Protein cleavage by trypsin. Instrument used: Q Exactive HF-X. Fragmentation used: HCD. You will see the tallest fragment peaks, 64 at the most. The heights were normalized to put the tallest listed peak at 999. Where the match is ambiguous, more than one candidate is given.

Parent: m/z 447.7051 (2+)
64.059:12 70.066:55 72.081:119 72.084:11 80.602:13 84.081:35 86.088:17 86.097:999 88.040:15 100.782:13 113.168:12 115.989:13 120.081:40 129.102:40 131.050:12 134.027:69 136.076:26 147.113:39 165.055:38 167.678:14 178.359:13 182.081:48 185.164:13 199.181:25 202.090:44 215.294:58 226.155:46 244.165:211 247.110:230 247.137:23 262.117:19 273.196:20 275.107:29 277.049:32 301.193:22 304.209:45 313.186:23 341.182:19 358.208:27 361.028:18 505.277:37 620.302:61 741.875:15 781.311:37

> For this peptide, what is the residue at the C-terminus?
Lysine, written K.

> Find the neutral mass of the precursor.
Mass (neutral) 893.396 Da, computed as (m/z − 1.00728) × 2.

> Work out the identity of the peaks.
  147.11 y1
  244.17 y2
  358.21 y3
  505.28 y4
  620.30 y5
  781.31 y6
  275.11 b2
  129.10 y1-H2O
  226.16 y2-H2O
  341.18 y3-NH3
  247.11 a2
  262.12 int FN
  277.05 int C[+58.0055]D
  70.07 P immonium
  84.08 K-NH3 immonium
  86.10 L/I immonium
  88.04 D immonium
  120.08 F immonium

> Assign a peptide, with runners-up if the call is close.
LC[+58.0055]DFNPK
Certainty: very high
Other candidates: none

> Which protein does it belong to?
Clathrin light chain A (Clta, O08585, Mus musculus), residues 204 to 210; number of other genes with the same peptide: 3.